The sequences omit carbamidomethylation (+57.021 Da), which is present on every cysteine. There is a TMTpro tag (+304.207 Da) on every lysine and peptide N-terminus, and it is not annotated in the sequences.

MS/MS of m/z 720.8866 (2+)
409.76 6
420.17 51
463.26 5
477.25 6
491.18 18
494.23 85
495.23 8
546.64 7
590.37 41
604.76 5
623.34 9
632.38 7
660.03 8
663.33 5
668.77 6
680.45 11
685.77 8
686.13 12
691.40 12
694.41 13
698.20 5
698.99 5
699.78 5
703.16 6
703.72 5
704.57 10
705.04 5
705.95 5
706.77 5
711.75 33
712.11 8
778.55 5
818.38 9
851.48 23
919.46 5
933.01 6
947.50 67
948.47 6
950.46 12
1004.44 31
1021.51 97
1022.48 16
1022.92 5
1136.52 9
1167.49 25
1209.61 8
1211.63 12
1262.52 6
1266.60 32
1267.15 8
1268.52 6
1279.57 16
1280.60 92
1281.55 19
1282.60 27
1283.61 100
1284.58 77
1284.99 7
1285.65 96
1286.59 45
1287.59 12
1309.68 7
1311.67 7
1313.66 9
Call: DAVEVEGYVR
Match confidence: near certain, 99%
PTMs: only the fixed ones
Elemental formula: C57[13C]7H102N14[15N]2O21
Error: +0.4 ppm
Matched intensity: 45%
Residues whose order the peaks leave open: E4-V5
Labelled peaks: 1021.51 y9+, 494.23 y4+, 947.50 b6+, 420.17 b1+, 590.37 b3+, 711.75 p-H2O++, 1266.60 b9+, 1004.44 b7+, 1167.49 b8+, 851.48 y7+, 491.18 b2+, 1022.48 y9+ isotope, 950.46 y8+, 691.40 a4+, 818.38 b5+, 623.34 y5+, 495.23 y4+ isotope, 477.25 y4-NH3+, 948.47 b6+ isotope, 463.26 a2+, 919.46 a6+

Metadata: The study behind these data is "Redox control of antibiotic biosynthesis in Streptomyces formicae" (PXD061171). Organism of origin: Streptomyces formicae. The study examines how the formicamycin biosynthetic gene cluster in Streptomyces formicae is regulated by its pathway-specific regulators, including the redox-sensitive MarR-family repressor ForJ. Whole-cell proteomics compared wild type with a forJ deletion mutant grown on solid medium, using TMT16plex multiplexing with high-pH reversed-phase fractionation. Conditions of this sample: material: whole-cell biomass; medium: SFM agar; time: 5 days growth. Proteins were subjected to digestion with trypsin. Fragmentation was carried out by CID, with Orbitrap Eclipse as the instrument. Expect fragment mass errors of up to 0.5 m/z.